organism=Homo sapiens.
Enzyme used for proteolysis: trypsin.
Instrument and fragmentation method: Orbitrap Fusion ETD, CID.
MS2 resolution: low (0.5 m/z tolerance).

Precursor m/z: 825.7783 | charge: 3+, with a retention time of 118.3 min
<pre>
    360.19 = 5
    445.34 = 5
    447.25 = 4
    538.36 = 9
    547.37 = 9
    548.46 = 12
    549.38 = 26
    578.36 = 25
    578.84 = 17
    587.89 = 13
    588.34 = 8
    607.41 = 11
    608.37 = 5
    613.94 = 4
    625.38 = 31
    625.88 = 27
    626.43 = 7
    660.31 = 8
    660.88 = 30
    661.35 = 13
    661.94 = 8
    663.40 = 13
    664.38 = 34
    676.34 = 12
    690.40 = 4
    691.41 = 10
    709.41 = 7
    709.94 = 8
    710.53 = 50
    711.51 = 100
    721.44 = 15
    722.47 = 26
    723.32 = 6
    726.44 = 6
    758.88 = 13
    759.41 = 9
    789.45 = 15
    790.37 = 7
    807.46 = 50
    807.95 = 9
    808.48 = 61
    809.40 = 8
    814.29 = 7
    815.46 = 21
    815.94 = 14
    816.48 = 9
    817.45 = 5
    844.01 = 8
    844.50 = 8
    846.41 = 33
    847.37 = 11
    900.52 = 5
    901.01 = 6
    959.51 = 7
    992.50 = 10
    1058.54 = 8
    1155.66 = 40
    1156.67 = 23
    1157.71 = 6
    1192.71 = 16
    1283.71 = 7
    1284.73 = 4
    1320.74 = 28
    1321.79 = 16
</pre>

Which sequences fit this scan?
(+304.21)-IM(+15.99)DQAITVGAPVIGLNDSGGAR
Confidence in the match: 0.99

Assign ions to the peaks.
[(360.19, "y4"), (447.25, "y5"), (547.37, "b2-H2O"), (578.36, "y12²⁺"), (613.94, "y13²⁺"), (625.38, "b9²⁺"), (660.88, "b10²⁺"), (676.34, "y7"), (709.41, "b11²⁺"), (758.88, "b12²⁺"), (789.45, "y8"), (808.48, "b4"), (809.40, "b4 M+1"), (815.46, "b13²⁺"), (844.01, "b14²⁺"), (846.41, "y9"), (847.37, "y9 M+1"), (900.52, "b15²⁺"), (959.51, "y10"), (992.50, "b6"), (1058.54, "y11 or b18²⁺"), (1155.66, "y12"), (1156.67, "y12 M+1"), (1192.71, "b8"), (1283.71, "y14"), (1284.73, "y14 M+1"), (1320.74, "b10"), (1321.79, "b10 M+1")]

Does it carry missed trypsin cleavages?
Missed cleavages: none.

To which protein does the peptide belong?
Propionyl-CoA carboxylase beta chain, mitochondrial (PCCB, P05166), residues 144 to 165.